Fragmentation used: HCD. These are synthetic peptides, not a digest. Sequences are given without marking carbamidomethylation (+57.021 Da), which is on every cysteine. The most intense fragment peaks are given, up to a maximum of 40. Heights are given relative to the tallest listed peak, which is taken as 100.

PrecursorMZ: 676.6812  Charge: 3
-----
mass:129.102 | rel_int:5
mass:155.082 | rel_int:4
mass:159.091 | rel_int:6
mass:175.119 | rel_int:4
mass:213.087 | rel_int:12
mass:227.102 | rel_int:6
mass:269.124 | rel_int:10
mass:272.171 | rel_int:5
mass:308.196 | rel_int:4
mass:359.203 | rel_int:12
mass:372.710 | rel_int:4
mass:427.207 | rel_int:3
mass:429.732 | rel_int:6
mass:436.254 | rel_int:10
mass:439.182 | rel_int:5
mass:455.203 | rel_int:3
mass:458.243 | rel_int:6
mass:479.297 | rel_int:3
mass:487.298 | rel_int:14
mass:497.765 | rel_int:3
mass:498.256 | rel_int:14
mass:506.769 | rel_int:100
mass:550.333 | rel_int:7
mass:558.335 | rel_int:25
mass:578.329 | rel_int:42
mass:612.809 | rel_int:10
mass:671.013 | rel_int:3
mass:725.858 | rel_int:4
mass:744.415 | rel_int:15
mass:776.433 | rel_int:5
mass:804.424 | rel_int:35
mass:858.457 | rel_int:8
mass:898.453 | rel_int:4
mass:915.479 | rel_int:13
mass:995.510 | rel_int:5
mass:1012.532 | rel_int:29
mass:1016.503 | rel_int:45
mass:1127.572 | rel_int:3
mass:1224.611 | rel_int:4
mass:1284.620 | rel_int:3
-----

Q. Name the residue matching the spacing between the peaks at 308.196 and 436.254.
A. Measured gap 128.058 versus residue mass 128.059: a match to glutamine (Q).

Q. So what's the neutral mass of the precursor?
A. With 1.00728 as the proton mass, (m/z − 1.00728) × 3 = 2027.022 Da.

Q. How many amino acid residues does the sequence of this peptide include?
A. Residue count: 19.

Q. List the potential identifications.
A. PPIQAAPEPDPGNWAKSPR, 99%

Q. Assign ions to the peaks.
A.
internal PG 155.08
imm W 159.09
y1 175.12
internal PD 213.09
internal PE 227.10
internal PGN 269.12
y2 272.17
b3 308.20
y3 359.20
y6++ 372.71
y7++ 429.73
b4 436.25
internal PEPD 439.18
internal PGNW 455.20
y8++ 458.24
y4 487.30
y9-H2O++ 497.77
y9-NH3++ 498.26
y9++ 506.77
a6 550.33
y5 558.34
b6 578.33
y11++ 612.81
y13++ 725.86
y6 744.42
a8 776.43
b8 804.42
y7 858.46
y8-NH3 898.45
y8 915.48
y9-NH3 995.51
y9 1012.53
b10 1016.50
y11 1224.61
b13 1284.62

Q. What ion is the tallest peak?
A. The ion y9++ accounts for m/z 506.769: the last 9 residues (PGNWAKSPR), charge 2+.

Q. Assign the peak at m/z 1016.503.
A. The peak at m/z 1016.503 comes from b10, that is, the first 10 residues (PPIQAAPEPD), charge 1+.

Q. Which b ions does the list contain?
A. b3, b4, b6, b8, b10 and b13.